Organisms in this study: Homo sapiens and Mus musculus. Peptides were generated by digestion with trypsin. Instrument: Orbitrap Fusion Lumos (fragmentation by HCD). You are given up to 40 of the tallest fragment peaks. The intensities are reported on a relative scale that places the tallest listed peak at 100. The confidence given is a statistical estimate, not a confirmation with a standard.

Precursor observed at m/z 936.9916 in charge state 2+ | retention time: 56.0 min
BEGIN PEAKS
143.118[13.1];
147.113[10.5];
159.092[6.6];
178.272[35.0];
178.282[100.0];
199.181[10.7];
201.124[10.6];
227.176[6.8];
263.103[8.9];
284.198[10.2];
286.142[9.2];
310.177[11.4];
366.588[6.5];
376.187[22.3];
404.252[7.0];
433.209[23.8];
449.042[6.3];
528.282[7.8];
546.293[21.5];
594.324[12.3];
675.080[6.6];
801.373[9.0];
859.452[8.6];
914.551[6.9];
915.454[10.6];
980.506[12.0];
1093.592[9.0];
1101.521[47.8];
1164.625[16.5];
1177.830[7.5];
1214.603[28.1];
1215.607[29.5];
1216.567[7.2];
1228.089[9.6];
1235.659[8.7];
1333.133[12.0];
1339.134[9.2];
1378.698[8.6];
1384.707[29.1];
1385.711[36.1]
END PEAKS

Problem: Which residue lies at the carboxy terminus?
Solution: The residue is lysine (K).

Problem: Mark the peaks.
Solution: 147.113 y1; 310.177 y2; 594.324 y5; 915.454 y8; 1101.521 y10; 1214.603 y11; 1384.707 y13; 263.103 b2; 376.187 b3; 546.293 b5; 528.282 b5-18; 284.198 int IIG; 1215.607 y11 isotope; 1385.711 y13 isotope

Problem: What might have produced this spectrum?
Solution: FDIIGIIGEGTYGQVYK
Match confidence: very strong, 99%
Other contenders: n/a

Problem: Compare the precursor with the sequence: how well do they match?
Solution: Error +0.9 ppm vs. calculated m/z 936.9907.